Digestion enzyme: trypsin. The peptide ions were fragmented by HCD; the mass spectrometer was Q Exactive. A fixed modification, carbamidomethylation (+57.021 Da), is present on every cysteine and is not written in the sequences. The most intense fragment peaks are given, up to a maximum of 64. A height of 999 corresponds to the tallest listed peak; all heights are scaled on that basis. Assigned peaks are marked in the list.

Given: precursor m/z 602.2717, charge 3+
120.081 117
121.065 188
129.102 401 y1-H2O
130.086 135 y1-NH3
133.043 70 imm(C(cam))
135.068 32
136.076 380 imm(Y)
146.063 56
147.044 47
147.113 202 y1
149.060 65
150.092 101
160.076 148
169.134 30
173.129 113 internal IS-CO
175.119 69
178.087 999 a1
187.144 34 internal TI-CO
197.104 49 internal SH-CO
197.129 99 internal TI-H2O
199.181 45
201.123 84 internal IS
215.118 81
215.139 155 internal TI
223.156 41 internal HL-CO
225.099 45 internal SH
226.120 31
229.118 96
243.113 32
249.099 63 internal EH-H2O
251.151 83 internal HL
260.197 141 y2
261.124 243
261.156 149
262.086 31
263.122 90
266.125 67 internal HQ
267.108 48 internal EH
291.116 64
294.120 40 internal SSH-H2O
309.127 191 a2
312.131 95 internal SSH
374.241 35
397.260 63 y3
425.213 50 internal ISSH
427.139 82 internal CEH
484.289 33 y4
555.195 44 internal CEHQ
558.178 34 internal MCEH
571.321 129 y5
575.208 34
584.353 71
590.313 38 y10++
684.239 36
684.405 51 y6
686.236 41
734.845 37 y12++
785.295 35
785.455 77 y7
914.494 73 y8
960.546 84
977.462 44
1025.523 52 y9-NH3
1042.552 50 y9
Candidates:
- [Acetyl]-YMCEHQETISSHLK - 90%
PTMs: acetylation on the N-terminus
Mass error: +0.7 ppm
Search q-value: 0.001
Neutral mass: 1803.793 Da
Order taken from the database: Y1-M2, C3-E4